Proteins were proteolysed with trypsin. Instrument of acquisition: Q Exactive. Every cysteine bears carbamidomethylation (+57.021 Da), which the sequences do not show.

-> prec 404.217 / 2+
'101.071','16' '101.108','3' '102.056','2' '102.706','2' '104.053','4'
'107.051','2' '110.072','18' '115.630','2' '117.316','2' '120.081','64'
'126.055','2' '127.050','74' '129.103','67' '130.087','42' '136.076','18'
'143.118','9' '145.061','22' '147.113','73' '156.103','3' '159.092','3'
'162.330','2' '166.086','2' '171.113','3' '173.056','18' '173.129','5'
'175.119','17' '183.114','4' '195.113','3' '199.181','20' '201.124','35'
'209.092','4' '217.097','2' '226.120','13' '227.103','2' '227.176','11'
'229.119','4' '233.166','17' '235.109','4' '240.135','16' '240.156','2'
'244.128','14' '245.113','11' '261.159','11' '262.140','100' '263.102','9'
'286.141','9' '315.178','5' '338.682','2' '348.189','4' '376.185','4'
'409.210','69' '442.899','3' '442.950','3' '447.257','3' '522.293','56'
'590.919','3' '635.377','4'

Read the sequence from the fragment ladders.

Given a precursor m/z of 404.217 and a charge of 2+, the neutral mass equals 806.419 Da.

Start at 19.018 (water plus a proton) and follow the y series from the C-terminus:
y1 147.113: +128.095 = K
y2 262.140: +115.027 = D
y3 409.210: +147.070 = F
y4 522.293: +113.083 = L/I
y5 635.377: +113.084 = L/I
The gap from the last y ion to the whole peptide (MH+) is 172.05, which corresponds to possibly D + G

Take a proton (1.007) as the start and read the b series from the N-terminus:
b2 173.056: +172.049 = possibly D + G
b3 286.141: +113.085 = L/I

Result: [172.049 Da]LLFDK, incomplete where a mass is shown. I and L are not distinguished.

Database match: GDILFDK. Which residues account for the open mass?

- GD: calculated 172.048, observed 172.049
The peptide's calculated mass is 806.417 Da.

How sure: 99%
Fragment matches:
101.108	imm(K)
120.081	imm(F)
129.103	y1-H2O
130.087	y1-NH3
145.061	a2
147.113	y1
173.056	b2
199.181	int(IL-CO)
201.124	int(DI-CO)
227.176	int(IL)
229.119	int(DI)
233.166	int(LF-CO)
235.109	int(FD-CO)
244.128	y2-H2O
245.113	y2-NH3
261.159	int(LF)
262.140	y2
263.102	int(FD)
286.141	b3
376.185	int(LFD)
409.210	y3
522.293	y4
635.377	y5